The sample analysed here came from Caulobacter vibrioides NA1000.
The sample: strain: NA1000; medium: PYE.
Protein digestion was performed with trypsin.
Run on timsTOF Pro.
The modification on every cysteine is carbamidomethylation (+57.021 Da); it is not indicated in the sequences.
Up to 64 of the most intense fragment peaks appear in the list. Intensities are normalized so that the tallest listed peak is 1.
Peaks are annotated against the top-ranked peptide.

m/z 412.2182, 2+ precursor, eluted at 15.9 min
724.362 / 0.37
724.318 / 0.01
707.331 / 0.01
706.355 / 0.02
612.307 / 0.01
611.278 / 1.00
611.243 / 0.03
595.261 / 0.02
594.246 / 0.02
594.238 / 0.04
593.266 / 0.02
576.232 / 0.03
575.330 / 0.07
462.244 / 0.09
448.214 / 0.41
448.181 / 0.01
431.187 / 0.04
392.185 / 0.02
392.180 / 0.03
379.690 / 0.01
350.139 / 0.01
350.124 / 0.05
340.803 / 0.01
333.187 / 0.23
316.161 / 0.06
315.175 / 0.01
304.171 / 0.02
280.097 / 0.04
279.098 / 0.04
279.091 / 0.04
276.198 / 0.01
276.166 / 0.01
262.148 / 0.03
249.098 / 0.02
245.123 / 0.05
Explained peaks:
  262.15 y2 +SR
  333.19 y3 +A
  448.21 y4 +D
  611.28 y5 +Y
  724.36 y6 +L
  245.12 y2-NH3
  315.18 y3-H2O
  316.16 y3-NH3
  431.19 y4-NH3
  593.27 y5-H2O
  594.25 y5-NH3
  706.36 y6-H2O
  707.33 y6-NH3
  279.10 internal-YD
  392.18 internal-LYD
Candidates, best first:
* VLYDASR	near certain
Mods: none
Formula: C36H58N10O12
Theoretical neutral mass: 822.4236 Da
Share of listed intensity explained: 81%
Backbone bonds with an ion: 5 of 6
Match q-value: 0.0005
Source protein: Tat pathway signal sequence domain protein (CCNA_03909, A0A0H3ID02)
Location: 71-77
Species: Caulobacter vibrioides
Residues whose order the peaks leave open: S6-R7